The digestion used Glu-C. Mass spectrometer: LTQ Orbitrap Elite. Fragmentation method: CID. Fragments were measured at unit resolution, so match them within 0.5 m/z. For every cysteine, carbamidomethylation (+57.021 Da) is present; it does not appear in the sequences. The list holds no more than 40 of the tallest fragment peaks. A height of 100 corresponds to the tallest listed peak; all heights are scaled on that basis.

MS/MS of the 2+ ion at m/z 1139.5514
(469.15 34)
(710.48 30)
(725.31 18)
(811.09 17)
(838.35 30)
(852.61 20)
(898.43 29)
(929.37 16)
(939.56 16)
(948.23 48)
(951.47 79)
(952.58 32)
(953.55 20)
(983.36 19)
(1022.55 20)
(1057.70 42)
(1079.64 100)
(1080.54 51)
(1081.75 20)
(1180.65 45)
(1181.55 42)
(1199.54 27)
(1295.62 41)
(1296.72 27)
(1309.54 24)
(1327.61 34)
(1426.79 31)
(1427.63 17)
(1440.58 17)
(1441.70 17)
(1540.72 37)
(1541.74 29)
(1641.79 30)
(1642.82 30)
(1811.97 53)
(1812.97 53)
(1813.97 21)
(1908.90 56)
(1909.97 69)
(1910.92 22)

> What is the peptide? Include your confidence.
AKAVPEELLQTDMNTGLTMSE (99%)

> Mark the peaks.
725.31 (b7); 838.35 (b8); 951.47 (b9); 952.58 (b9+i); 983.36 (y9); 1022.55 (b19(2+)); 1079.64 (b10); 1080.54 (b10+i); 1180.65 (b11); 1181.55 (b11+i); 1199.54 (y11); 1295.62 (b12); 1296.72 (b12+i); 1309.54 (y12-H2O); 1327.61 (y12); 1426.79 (b13); 1427.63 (b13+i); 1440.58 (y13); 1441.70 (y13+i); 1540.72 (b14); 1541.74 (b14+i); 1641.79 (b15); 1642.82 (b15+i); 1811.97 (b17 or y16); 1908.90 (y17); 1909.97 (y17+i)

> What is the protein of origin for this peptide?
Plasma membrane ATPase 1 (pma1, P09627), residues 70 to 90.